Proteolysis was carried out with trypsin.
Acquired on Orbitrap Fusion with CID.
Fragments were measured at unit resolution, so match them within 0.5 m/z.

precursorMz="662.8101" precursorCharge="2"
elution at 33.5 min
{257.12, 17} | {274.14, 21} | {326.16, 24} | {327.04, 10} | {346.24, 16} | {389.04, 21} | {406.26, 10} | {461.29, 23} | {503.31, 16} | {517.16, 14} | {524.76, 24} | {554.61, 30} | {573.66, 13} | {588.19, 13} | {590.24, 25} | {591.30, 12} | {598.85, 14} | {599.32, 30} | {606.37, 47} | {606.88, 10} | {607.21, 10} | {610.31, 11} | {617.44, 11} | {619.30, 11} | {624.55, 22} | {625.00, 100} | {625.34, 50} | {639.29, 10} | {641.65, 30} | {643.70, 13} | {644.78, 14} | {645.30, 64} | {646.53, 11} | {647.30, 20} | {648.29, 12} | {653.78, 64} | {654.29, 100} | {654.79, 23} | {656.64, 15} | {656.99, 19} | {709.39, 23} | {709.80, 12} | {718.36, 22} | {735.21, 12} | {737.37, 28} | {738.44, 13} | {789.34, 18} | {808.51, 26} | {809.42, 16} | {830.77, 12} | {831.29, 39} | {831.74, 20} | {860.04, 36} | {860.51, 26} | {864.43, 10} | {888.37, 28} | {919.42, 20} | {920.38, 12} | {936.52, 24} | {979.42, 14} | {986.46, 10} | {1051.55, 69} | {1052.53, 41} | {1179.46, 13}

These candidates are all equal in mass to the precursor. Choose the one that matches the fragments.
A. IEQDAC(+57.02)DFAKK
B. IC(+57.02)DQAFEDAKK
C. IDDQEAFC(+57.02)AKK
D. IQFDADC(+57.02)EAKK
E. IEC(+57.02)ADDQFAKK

B, IC(+57.02)DQAFEDAKK. Matched fragment ions of the b and y series: 4 for A, 15 for B, 6 for C, 6 for D and 5 for E.

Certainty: firm
Matched peaks:
654.29 → p-H2O 2+
1051.55 → y9
606.37 → y10 2+
1052.53 → y9 iso1
737.37 → y6
808.51 → y7
590.24 → y5
936.52 → y8
461.29 → y4
718.36 → b6-NH3
274.14 → b2
389.04 → b3
809.42 → y7 iso1
346.24 → y3
517.16 → b4
979.42 → b8
588.19 → b5
738.44 → y6 iso1
735.21 → b6
591.30 → y5 iso1
864.43 → b7